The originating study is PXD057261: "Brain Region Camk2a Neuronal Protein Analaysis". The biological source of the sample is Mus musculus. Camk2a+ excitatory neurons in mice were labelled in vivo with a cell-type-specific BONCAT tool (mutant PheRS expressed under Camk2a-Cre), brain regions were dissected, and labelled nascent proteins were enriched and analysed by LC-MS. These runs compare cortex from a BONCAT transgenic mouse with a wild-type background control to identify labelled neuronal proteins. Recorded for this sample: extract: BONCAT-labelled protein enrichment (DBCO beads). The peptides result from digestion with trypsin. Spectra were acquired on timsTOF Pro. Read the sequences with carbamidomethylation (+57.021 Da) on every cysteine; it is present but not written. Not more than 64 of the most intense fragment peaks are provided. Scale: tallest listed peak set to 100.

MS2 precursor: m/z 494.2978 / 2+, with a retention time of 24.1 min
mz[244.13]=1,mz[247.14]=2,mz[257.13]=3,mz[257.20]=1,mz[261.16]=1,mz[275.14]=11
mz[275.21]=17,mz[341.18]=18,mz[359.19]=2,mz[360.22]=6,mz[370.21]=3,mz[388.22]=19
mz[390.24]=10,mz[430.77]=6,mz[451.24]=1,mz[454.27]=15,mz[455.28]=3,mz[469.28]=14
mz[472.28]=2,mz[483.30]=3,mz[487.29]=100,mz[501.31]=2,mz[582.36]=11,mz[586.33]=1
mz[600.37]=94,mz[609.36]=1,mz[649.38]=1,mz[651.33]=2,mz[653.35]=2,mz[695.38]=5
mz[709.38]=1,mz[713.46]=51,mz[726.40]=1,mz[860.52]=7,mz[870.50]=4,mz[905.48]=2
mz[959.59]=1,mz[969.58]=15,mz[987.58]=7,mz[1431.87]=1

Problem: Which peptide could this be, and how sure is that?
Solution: [Formyl]-VFLLPDKK - fairly confident

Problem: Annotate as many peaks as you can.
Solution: y4+ at 487.29, y5+ at 600.37, y6+ at 713.46, b3+ at 388.22, int PDK at 341.18, y2+ at 275.21, int LPDK at 454.27, y4-H2O+ at 469.28, b2+ at 275.14, y5-H2O+ at 582.36, y3+ at 390.24, y7+ at 860.52, parent+ at 987.58, y7++ at 430.77, b6-H2O+ at 695.38, b3-H2O+ at 370.21, b2-H2O+ at 257.13, b4-H2O+ at 483.30, a2+ at 247.14, b4+ at 501.31, int FL at 261.16

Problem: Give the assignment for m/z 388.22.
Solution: The ion at m/z 388.22 is b3+, corresponding to the first 3 residues (VFL), charge 1+.